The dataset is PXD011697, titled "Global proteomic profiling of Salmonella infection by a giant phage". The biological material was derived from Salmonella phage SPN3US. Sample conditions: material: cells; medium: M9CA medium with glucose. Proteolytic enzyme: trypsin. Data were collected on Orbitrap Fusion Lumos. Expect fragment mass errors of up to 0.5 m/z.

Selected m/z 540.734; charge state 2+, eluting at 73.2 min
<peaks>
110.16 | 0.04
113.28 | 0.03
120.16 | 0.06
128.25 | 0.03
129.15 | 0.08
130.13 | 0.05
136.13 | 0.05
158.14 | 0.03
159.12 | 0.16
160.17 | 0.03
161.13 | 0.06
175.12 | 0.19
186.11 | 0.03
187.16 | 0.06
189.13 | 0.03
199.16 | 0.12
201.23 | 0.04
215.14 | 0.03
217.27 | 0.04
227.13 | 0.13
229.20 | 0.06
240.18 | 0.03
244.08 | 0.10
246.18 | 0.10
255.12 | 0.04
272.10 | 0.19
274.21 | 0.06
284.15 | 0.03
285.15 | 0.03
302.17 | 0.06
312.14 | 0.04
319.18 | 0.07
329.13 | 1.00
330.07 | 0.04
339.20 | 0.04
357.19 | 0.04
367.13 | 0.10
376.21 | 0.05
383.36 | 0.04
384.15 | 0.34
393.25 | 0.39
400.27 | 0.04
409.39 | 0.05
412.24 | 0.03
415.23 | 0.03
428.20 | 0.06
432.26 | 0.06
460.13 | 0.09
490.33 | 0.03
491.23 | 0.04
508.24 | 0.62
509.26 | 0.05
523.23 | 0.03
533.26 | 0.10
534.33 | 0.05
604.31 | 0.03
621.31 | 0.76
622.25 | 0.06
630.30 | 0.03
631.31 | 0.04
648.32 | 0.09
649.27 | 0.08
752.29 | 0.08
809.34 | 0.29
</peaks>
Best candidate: C[Carbamidomethyl]Q[Ammonia-loss]GMLDFAR, probability 0.90
PTMs: carbamidomethylation on C1 and ammonia loss on Q2
Cleavages seen: 7 of 8
Protein: Uncharacterized protein (SPN3US_0243, G5DEY6)
Protein's organism: Salmonella phage
Measured neutral mass: 1079.453 Da
Interpreted peaks:
<peaks>
110.16 | 0.04 [?]
113.28 | 0.03 [?]
120.16 | 0.06 [imm F]
128.25 | 0.03 [?]
129.15 | 0.08 [?]
130.13 | 0.05 [?]
136.13 | 0.05 [?]
158.14 | 0.03 [y(1)-NH3]
159.12 | 0.16 [?]
160.17 | 0.03 [?]
161.13 | 0.06 [?]
175.12 | 0.19 [y(1)]
186.11 | 0.03 [?]
187.16 | 0.06 [?]
189.13 | 0.03 [?]
199.16 | 0.12 [?]
201.23 | 0.04 [?]
215.14 | 0.03 [?]
217.27 | 0.04 [?]
227.13 | 0.13 [?]
229.20 | 0.06 [y(2)-NH3]
240.18 | 0.03 [?]
244.08 | 0.10 [a(2)]
246.18 | 0.10 [y(2)]
255.12 | 0.04 [?]
272.10 | 0.19 [b(2)]
274.21 | 0.06 [?]
284.15 | 0.03 [?]
285.15 | 0.03 [?]
302.17 | 0.06 [?]
312.14 | 0.04 [b(3)-NH3]
319.18 | 0.07 [?]
329.13 | 1.00 [b(3)]
330.07 | 0.04 [?]
339.20 | 0.04 [?]
357.19 | 0.04 [?]
367.13 | 0.10 [?]
376.21 | 0.05 [y(3)-NH3]
383.36 | 0.04 [?]
384.15 | 0.34 [?]
393.25 | 0.39 [y(3)]
400.27 | 0.04 [?]
409.39 | 0.05 [?]
412.24 | 0.03 [?]
415.23 | 0.03 [?]
428.20 | 0.06 [?]
432.26 | 0.06 [?]
460.13 | 0.09 [b(4)]
490.33 | 0.03 [y(4)-H2O]
491.23 | 0.04 [y(4)-NH3]
508.24 | 0.62 [y(4)]
509.26 | 0.05 [y(4) 13C]
523.23 | 0.03 [?]
533.26 | 0.10 [?]
534.33 | 0.05 [?]
604.31 | 0.03 [y(5)-NH3]
621.31 | 0.76 [y(5)]
622.25 | 0.06 [y(5) 13C]
630.30 | 0.03 [?]
631.31 | 0.04 [?]
648.32 | 0.09 [?]
649.27 | 0.08 [?]
752.29 | 0.08 [y(6)]
809.34 | 0.29 [y(7)]
</peaks>